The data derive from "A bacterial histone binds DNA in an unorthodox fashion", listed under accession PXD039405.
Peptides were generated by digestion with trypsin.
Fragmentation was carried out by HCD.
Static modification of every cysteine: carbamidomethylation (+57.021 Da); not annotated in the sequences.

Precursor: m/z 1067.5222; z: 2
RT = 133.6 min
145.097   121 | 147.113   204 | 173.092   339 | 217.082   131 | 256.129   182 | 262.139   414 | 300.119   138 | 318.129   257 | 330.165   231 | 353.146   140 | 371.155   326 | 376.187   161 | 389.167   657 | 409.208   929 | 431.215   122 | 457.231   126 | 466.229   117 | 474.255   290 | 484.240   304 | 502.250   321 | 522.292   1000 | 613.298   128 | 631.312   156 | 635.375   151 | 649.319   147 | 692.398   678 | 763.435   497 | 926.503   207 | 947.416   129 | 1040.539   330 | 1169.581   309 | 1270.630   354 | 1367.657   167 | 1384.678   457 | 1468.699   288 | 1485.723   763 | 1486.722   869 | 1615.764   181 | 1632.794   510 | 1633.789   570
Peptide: ATTDLFTNTENYAGIIFDK - secure
Chemical formula: C96H144N22O33
Monoisotopic mass: 2133.0266 Da
Precursor mass error: +1.5 ppm
Bond coverage: 16 of 18
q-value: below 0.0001
Protein's organism: Bdellovibrio bacteriovorus
Residues whose order the peaks leave open: A1-T2, T3-D4
Matched peaks:
- y4, 522.292
- y3, 409.208
- y13 13C, 1486.722
- y13, 1485.723
- y6, 692.398
- b4, 389.167
- y14 13C, 1633.789
- y14, 1632.794
- y7, 763.435
- y12, 1384.678
- y2, 262.139
- y11, 1270.630
- b2, 173.092
- y9, 1040.539
- b4-H2O, 371.155
- b5, 502.250
- y10, 1169.581
- b5-H2O, 484.240
- a5, 474.255
- y13-NH3, 1468.699
- int(TTD), 318.129
- int(TDL), 330.165
- y8, 926.503
- y1, 147.113
- b3-H2O, 256.129
- y14-NH3, 1615.764
- y12-NH3, 1367.657
- int(DLF), 376.187
- b6-H2O, 631.312
- y5, 635.375
- b6, 649.319
- int(TTD-H2O), 300.119
- int(TD), 217.082
- int(TTDL), 431.215
- a2, 145.097